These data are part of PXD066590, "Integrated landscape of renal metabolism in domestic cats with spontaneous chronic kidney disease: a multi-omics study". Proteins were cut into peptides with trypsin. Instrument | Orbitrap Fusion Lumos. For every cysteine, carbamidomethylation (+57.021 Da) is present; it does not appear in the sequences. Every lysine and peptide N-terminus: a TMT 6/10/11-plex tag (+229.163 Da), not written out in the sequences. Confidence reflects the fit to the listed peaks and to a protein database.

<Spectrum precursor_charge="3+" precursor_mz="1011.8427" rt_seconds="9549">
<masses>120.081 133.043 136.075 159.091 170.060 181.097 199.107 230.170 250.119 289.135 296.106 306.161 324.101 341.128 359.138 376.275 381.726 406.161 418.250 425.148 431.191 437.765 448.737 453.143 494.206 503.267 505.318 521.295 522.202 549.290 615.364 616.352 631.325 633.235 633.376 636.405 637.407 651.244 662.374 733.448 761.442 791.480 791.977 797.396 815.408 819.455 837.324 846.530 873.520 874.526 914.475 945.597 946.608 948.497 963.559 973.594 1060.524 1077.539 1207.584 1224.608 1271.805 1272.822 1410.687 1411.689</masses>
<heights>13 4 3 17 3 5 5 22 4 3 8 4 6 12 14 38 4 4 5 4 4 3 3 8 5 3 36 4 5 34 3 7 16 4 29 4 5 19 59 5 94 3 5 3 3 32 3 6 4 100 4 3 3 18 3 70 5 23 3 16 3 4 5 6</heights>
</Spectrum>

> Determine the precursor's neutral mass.
3032.506 Da, obtained as 3 × (m/z − 1.00728).

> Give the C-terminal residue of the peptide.
Lysine [K].

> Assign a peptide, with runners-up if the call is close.
STMIVLVPTCYEWFEEWQEK (99%)

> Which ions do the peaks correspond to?
- y1, 376.28
- y2, 505.32
- y3, 633.38
- y4, 819.46
- y5, 948.50
- y6, 1077.54
- y7, 1224.61
- y8, 1410.69
- b2, 418.25
- b3, 549.29
- b4, 662.37
- b5, 761.44
- b6, 874.53
- b7, 973.59
- y3-18, 615.36
- y3-17, 616.35
- y7-17, 1207.58
- a3, 521.30
- a5, 733.45
- a6, 846.53
- a7, 945.60
- internal PT-18, 181.10
- internal PT, 199.11
- internal CY-28, 296.11
- internal CY, 324.10
- internal PTC-18, 341.13
- internal PTC, 359.14
- internal FEE, 406.16
- internal TCY, 425.15
- internal CYE, 453.14
- internal PTCY, 522.20
- internal PTCYE, 651.24
- internal PTCYEW, 837.32
- immonium F, 120.08
- immonium C(cam), 133.04
- immonium Y, 136.08
- immonium W, 159.09
- whole tag, 230.17
- a7 13C, 946.61
- y8 13C, 1411.69